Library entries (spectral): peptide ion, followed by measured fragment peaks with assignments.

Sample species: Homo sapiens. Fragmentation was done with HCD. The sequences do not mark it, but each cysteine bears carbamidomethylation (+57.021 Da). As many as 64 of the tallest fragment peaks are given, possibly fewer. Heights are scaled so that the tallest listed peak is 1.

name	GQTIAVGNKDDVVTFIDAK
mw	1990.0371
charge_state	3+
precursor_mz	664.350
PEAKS
120.081;0.19 "F immonium"
129.066;0.16
129.102;0.41 "y1-H2O"
141.066;0.12
143.118;0.11
147.113;0.20 "y1"
152.034;0.20
169.061;0.43 "b2-NH3"
169.097;0.13
186.087;0.79 "b2"
187.071;0.11 "internal-DA"
187.144;0.33 "internal-TI-CO"
215.139;0.21 "internal-TI"
218.150;0.74 "y2"
221.129;0.11 "internal-TF-CO"
226.118;0.13
249.123;0.14 "internal-TF"
252.097;0.15
269.124;0.63 "b3-H2O"
270.106;0.14 "b3-NH3"
283.140;0.12
286.176;0.19 "internal-TIA"
287.135;0.47 "b3"
333.177;0.52 "y3"
337.188;0.27
354.212;0.12
382.208;0.24 "b4-H2O"
446.260;0.35 "y4"
453.246;0.12 "b5-H2O"
477.235;0.12 "internal-TFID"
485.283;0.15
521.787;0.26
525.203;0.12
593.329;0.43 "y5"
599.230;0.31
599.731;0.37
614.324;0.12
629.288;0.18
654.273;0.16
654.772;0.32
694.377;1.00 "y6"
700.328;0.14
711.365;0.43 "y13 2+"
727.407;0.16
728.369;0.22
736.356;0.11
760.899;0.43 "y14 2+"
787.908;0.12 "y15-NH3 2+"
793.444;0.67 "y7"
796.419;0.97 "y15 2+"
799.398;0.13
852.958;0.26 "y16 2+"
874.474;0.24
892.513;0.18 "y8"
898.470;0.12
903.483;0.44 "y17 2+"
945.516;0.14
1007.538;0.25 "y9"
1042.565;0.34
1091.541;0.12
1099.535;0.18 "b11"
1122.564;0.38 "y10"
1198.610;0.11 "b12"
1421.725;0.15 "y13"
Probability correct: 99%

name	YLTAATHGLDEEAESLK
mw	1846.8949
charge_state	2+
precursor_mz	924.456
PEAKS
110.072;0.43 "H immonium"
129.102;0.56 "y1-H2O"
130.087;0.38 "y1-NH3"
136.076;0.53 "Y immonium"
147.113;0.63 "y1"
187.108;0.33
201.124;0.18 "internal-SL"
209.104;0.11
229.118;0.17 "internal-LD"
234.124;0.17
244.129;0.24 "internal-TAA"
249.160;0.71 "a2"
260.197;0.38 "y2"
269.106;0.10
277.155;0.46 "b2"
347.230;0.59 "y3"
360.194;0.20 "b3-H2O"
378.201;0.35 "b3"
407.193;0.19
417.162;0.25 "internal-EAES"
431.232;0.36 "b4-H2O"
476.272;0.22 "y4"
502.265;0.11 "b5-H2O"
547.311;0.19 "y5"
603.312;0.23 "b6-H2O"
614.299;0.29 "y11 2+"
614.797;0.30 "y11 2+ 13C"
644.355;0.31
664.819;0.18 "y12 2+"
676.353;0.19 "y6"
700.339;0.22 "y13 2+"
730.386;0.11 "a7"
735.854;0.41 "y14 2+"
740.375;0.22 "b7-H2O"
758.374;0.30 "b7"
772.380;0.21
777.372;0.25 "y15-H2O 2+"
786.380;0.97 "y15 2+"
805.392;0.43 "y7"
823.730;0.19
829.884;0.35
830.387;0.42
842.916;0.17 "y16 2+"
843.425;0.23 "y16 2+ 13C"
861.470;0.34
906.425;0.23
907.441;0.24
915.450;0.74 "p-H2O 2+"
916.929;0.19
920.424;0.20 "y8"
989.499;0.11
989.997;0.20
1043.513;0.18 "b10"
1090.525;1.00 "y10"
1111.586;0.22
1227.583;0.84 "y11"
1242.535;0.10
1301.595;0.19 "b12"
1328.628;0.51 "y12"
1372.640;0.10 "b13"
1399.660;0.22 "y13"
1502.694;0.19
1571.728;0.23 "y15"
1572.757;0.16
Probability correct: 99%

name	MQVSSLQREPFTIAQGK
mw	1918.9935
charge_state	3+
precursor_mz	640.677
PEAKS
120.081;0.12 "F immonium"
123.989;0.10
129.103;0.26 "y1-H2O"
130.050;0.08
134.994;0.49
145.061;0.23
147.114;0.18 "y1"
149.075;0.34
150.989;0.11
160.044;0.31
166.966;0.30
177.034;0.33
178.054;0.53
184.041;0.11
190.000;0.12
192.016;0.27
194.031;0.08
204.081;0.20
204.135;0.20 "y2"
210.027;1.00
215.050;0.16
232.076;0.26
239.965;0.20
243.082;0.16 "b2-NH3"
256.094;0.11
260.108;0.64 "b2"
260.198;0.18
276.067;0.08
310.007;0.09
315.167;0.08 "y3-NH3"
324.909;0.07
325.905;0.08
328.018;0.41
332.193;0.08 "y3"
332.925;0.08
347.103;0.11
365.965;0.20
375.224;0.12
403.233;0.21 "y4"
455.764;0.07
482.993;0.10
483.495;0.11
483.994;0.25
484.940;0.09
501.967;0.10
505.298;0.10
506.266;0.11
510.967;0.37
512.938;0.31
515.079;0.08
564.978;0.14
590.992;0.11
609.959;0.07
619.357;0.17
718.422;0.08
737.908;0.11 "y13 2+"
781.427;0.39 "y14 2+"
805.454;0.18
830.960;0.60 "y15 2+"
886.469;0.11 "y16-NH3 2+"
894.990;0.08 "y16 2+"
934.495;0.13
1049.525;0.51
1329.726;0.08
Probability correct: 99%